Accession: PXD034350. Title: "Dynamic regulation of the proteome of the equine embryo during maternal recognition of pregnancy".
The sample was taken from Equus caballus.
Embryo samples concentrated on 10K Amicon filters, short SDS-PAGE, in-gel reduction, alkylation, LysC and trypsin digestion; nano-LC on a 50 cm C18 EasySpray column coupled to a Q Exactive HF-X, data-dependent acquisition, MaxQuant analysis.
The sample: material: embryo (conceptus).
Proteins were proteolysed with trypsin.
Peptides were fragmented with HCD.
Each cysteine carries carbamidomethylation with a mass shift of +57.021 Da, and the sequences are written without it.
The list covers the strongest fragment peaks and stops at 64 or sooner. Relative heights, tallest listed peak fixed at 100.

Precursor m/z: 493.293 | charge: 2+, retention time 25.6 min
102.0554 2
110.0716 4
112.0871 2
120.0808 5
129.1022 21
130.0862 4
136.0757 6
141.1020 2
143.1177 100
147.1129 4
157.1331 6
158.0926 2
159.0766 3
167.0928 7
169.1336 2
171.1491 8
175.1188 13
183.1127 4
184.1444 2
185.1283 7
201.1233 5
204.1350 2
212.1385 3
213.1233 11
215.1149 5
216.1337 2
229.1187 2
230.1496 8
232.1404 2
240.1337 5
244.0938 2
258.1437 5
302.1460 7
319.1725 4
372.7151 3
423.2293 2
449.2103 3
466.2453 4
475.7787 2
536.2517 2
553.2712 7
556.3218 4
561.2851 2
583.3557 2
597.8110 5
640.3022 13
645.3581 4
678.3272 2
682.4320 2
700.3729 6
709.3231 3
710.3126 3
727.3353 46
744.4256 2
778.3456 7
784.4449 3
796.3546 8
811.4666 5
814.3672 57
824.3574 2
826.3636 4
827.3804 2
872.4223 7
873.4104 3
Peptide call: ALREIVER
Certainty: good, 90%
Runners-up: n/a
Modified residues: none
Chemical formula: C42H76N14O13
Calculated mass: 984.5716 Da
Backbone bonds with an ion: 4 of 7
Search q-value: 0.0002
Neutral mass: 984.571 Da
Fragment matches:
102.06 immonium E
112.09 immonium R-NH3
157.13 a2
158.09 y1-NH3
175.12 y1
185.13 b2
583.36 b5
645.36 y5
811.47 b7